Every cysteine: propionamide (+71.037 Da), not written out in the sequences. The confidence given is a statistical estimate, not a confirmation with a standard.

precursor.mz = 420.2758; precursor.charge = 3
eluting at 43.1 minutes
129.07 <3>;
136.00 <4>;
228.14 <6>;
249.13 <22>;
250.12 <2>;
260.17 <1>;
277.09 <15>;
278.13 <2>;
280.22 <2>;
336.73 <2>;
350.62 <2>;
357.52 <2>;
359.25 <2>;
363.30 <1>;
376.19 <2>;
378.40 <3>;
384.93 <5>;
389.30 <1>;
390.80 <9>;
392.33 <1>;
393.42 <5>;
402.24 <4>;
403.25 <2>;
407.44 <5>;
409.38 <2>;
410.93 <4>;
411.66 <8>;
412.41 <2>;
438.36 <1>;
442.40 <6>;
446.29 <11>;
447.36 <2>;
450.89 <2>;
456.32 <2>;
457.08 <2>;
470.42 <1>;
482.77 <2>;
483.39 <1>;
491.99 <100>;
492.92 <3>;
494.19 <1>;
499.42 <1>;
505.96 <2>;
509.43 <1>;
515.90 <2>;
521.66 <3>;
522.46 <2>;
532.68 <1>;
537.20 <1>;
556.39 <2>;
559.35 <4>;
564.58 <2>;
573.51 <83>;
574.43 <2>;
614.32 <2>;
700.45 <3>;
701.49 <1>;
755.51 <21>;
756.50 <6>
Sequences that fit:
1. IYVKPVLSVLK | very strong, 99%
Modified residues: none | Share of listed intensity explained: 73% | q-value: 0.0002 | Measured neutral mass: 1257.806 Da | Residues the ladder does not order: V3-K4, P5-V6, V9-K11
Fragment annotation:
y1-H2O: 129.07
Y immonium: 136.00
a2: 249.13
b2: 277.09
b6²⁺: 350.62
y3: 359.25
y7²⁺: 378.40
b7²⁺: 407.44
y4: 446.29
y4 iso1: 447.36
y9²⁺: 491.99
y5: 559.35
y10²⁺: 573.51
b6: 700.45
b6 iso1: 701.49
y7: 755.51
y7 iso1: 756.50

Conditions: Conditions of this sample: run type: fraction series; organism: Methanosaeta and Candidatus Velamenicoccus archaeovorus (enrichment culture); material: cells; medium: methanogenic medium with limonene as carbon source; extract: 10 000 S pellet (10kS cells); fraction: gel slice 02. Protein digestion was performed with trypsin. MS2 spectra: CID, acquired on LTQ Orbitrap Velos. Fragments were measured at unit resolution, so match them within 0.5 m/z.